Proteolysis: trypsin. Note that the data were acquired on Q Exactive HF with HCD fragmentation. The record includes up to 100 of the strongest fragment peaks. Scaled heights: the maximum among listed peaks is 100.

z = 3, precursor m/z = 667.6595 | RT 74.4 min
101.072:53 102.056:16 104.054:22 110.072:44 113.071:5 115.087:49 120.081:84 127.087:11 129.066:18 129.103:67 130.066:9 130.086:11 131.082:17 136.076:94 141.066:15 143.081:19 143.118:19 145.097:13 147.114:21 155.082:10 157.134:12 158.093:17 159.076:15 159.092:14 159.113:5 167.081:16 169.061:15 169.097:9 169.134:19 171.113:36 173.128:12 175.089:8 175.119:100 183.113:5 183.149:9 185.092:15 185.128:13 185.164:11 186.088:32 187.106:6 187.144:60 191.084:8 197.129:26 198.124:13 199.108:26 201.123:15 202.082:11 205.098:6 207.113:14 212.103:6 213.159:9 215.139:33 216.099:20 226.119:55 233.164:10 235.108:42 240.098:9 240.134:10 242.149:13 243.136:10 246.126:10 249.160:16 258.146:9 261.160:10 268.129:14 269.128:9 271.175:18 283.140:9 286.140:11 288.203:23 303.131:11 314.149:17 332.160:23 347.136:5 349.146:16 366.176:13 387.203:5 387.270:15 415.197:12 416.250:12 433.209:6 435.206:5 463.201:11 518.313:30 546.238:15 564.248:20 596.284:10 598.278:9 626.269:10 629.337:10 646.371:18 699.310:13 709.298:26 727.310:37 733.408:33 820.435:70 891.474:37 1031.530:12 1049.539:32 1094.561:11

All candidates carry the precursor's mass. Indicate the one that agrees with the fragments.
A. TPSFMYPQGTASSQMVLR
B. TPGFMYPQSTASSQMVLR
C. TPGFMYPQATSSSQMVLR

A, which is TPSFMYPQGTASSQMVLR. For the b and y ions, the match counts are 14 for A, 9 for B and 8 for C.

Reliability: very high
Fragment matches: Imm-Q 101.072, Imm-M 104.054, Imm-F 120.081, int GT-CO 131.082, Imm-Y 136.076, int GT-H2O 141.066, y1-NH3 158.093, int GT 159.076, int PS-H2O 167.081, a2 171.113, y1 175.119, int PS 185.092, int VL-CO 185.164, int QG 186.088, int PQ-CO 198.124, b2 199.108, int SF-CO 207.113, int VL 213.159, int SQ 216.099, int PQ 226.119, int SF 235.108, a3 258.146, b3-H2O 268.129, y2-NH3 271.175, int PQG 283.140, b3 286.140, y2 288.203, int SSQ 303.131, int PSF-H2O 314.149, int PSF 332.160, int SQM 347.136, y3 387.270, b4-H2O 415.197, b4 433.209, int PSFM 463.201, y4 518.313, b5-H2O 546.238, b5 564.248, int PSFMY 626.269, y5-NH3 629.337, y5 646.371, b6-H2O 709.298, b6 727.310, y6 733.408, y7 820.435, y8 891.474, y10-H2O 1031.530, y10 1049.539